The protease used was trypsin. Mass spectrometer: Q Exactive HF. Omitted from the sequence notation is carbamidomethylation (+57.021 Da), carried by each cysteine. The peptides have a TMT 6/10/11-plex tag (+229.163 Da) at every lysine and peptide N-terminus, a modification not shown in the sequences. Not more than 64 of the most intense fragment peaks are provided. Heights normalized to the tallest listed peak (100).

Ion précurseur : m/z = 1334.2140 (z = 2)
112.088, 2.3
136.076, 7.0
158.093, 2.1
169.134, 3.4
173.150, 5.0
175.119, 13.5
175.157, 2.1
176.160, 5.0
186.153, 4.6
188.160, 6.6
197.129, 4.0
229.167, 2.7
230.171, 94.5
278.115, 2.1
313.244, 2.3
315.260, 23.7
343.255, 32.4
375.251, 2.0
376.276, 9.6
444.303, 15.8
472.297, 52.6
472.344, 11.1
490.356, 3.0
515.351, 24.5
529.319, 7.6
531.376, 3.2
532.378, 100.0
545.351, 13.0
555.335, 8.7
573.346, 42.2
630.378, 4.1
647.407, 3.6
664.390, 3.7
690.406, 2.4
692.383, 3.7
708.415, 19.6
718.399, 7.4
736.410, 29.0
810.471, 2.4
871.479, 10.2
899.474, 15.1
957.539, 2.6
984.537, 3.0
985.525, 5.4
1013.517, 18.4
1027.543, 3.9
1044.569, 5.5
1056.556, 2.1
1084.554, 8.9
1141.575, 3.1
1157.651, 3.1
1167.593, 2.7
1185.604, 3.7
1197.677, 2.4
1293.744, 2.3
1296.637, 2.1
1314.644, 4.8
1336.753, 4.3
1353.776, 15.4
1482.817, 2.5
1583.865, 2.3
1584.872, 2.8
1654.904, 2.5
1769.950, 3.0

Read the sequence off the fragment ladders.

The neutral mass of the precursor (m/z 1334.2140, 2+) is 2666.413 Da.

The y-ion series, read from the C-terminus, with a start of 19.018 (water plus a proton):
y1 175.119: +156.101 = R
y2 532.378: +357.259 = K(+229.16)
y3 647.407: +115.029 = D
y4 810.471: +163.064 = Y
y5 957.539: +147.068 = F
y6 1044.569: +87.030 = S
y7 1157.651: +113.082 = L/I
y9 1353.776: +196.125 = a gap consistent with P + V
y10 1482.817: +129.041 = E
y11 1583.865: +101.048 = T
y12 1654.904: +71.039 = A
From: last y ion; to: whole peptide (MH+); difference: 1012.52 = a gap, not read here

b series (read from the N-terminus; start 1.007, a proton):
b1 343.255: +342.248 = L/I with the terminal +229.16
b2 472.297: +129.042 = E
b3 573.346: +101.049 = T
b4 736.410: +163.064 = Y
b5 899.474: +163.064 = Y
b6 1013.517: +114.043 = N
b7 1084.554: +71.037 = A
b8 1185.604: +101.050 = T
b9 1314.644: +129.040 = E

Putting the steps together: LETYYNATE(196.125 Da)LSFYDKR. This is not a full sequence. Each L may be isoleucine.

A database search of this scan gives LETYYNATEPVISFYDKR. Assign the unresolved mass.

PV accounts for the 196.125 gap (calc. 196.121).
Total: 2666.400 Da calculated, 2666.413 Da from the precursor.

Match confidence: 99%
Interpreted peaks: 175.119 [y1], 532.378 [y2], 647.407 [y3], 810.471 [y4], 957.539 [y5], 1044.569 [y6], 1157.651 [y7], 1353.776 [y9], 1482.817 [y10], 1583.865 [y11], 1654.904 [y12], 343.255 [b1], 472.297 [b2], 573.346 [b3], 736.410 [b4], 899.474 [b5], 1013.517 [b6], 1084.554 [b7], 1185.604 [b8], 1314.644 [b9], 158.093 [y1-NH3], 515.351 [y2-NH3], 630.378 [y3-NH3], 1027.543 [y6-NH3], 1336.753 [y9-NH3], 555.335 [b3-H2O], 718.399 [b4-H2O], 1167.593 [b8-H2O], 1296.637 [b9-H2O], 315.260 [a1], 444.303 [a2], 545.351 [a3], 708.415 [a4], 871.479 [a5], 985.525 [a6], 1056.556 [a7], 169.134 [internal-PV-CO], 197.129 [internal-PV], 278.115 [internal-YN], 112.088 [R-NH3 immonium], 136.076 [Y immonium], 230.171 [cleaved tag], 1584.872 [y11 iso1]